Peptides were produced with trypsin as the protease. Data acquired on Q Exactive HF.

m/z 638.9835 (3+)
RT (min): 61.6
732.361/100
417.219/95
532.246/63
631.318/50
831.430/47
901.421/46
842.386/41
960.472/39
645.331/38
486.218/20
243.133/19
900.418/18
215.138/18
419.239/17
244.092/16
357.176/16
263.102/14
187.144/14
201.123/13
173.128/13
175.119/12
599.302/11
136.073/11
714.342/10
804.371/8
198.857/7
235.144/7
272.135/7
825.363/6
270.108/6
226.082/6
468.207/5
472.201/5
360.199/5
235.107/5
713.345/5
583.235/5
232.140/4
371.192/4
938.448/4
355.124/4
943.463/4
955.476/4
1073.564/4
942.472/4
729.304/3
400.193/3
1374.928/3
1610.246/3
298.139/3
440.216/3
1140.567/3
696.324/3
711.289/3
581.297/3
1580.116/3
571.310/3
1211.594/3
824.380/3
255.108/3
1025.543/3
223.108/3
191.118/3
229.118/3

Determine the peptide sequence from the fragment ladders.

Since the precursor at m/z 638.9835 has charge 3+, its neutral mass is 1913.929 Da.

y ladder, read from the C-terminal end, beginning with water plus a proton (19.018):
y1 175.119: +156.101 = R
y3 360.199: +185.080 = maybe A + N, or G + Q; order not shown
y4 417.219: +57.020 = G
y5 532.246: +115.027 = D
y6 645.331: +113.085 = L/I
y7 732.361: +87.030 = S
y8 831.430: +99.069 = V
y9 960.472: +129.042 = E
y10 1073.564: +113.092 = L/I
The last y ion falls 841.37 short of MH+, which corresponds to a stretch of undetermined residues

Beginning at a proton (1.007), read the b ions from the N-terminus:
b2 243.133: +242.126 = maybe E + L/I, or K + N; order not shown
b3 371.192: +128.059 = Q
b4 486.218: +115.026 = D
b5 599.302: +113.084 = L/I
b6 713.345: +114.043 = N
b7 842.386: +129.041 = E
b8 955.476: +113.090 = L/I

Combined: [242.126]QDLNELEVSLDG[185.080]R. These steps give only the mass of each gap. L is written for L/I.

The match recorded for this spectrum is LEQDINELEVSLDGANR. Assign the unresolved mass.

The gap of 242.126 is LE, calculated 242.127.
The gap of 185.080 is AN, calculated 185.080.
Peptide mass: 1913.933 Da (calculated).

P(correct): 99%
Labelled peaks:
| m/z | ion |
|---|---|
| 173.13 | internal SL-CO |
| 175.12 | y(1)+ |
| 201.12 | internal SL |
| 215.14 | a(2)+ |
| 229.12 | internal DI |
| 243.13 | b(2)+ |
| 244.09 | internal QD |
| 272.14 | y(2)-NH3+ |
| 357.18 | internal QDI |
| 360.20 | y(3)+ |
| 371.19 | b(3)+ |
| 400.19 | y(4)-NH3+ |
| 417.22 | y(4)+ |
| 468.21 | b(4)-H2O+ |
| 472.20 | internal DINE |
| 486.22 | b(4)+ |
| 532.25 | y(5)+ |
| 571.31 | a(5)+ |
| 581.30 | b(5)-H2O+ |
| 599.30 | b(5)+ |
| 645.33 | y(6)+ |
| 696.32 | b(6)-NH3+ |
| 713.35 | b(6)+ |
| 732.36 | y(7)+ |
| 824.38 | b(7)-H2O+ |
| 825.36 | b(7)-NH3+ |
| 831.43 | y(8)+ |
| 842.39 | b(7)+ |
| 901.42 | y(16)++ |
| 938.45 | b(8)-NH3+ |
| 955.48 | b(8)+ |
| 960.47 | y(9)+ |
| 1073.56 | y(10)+ |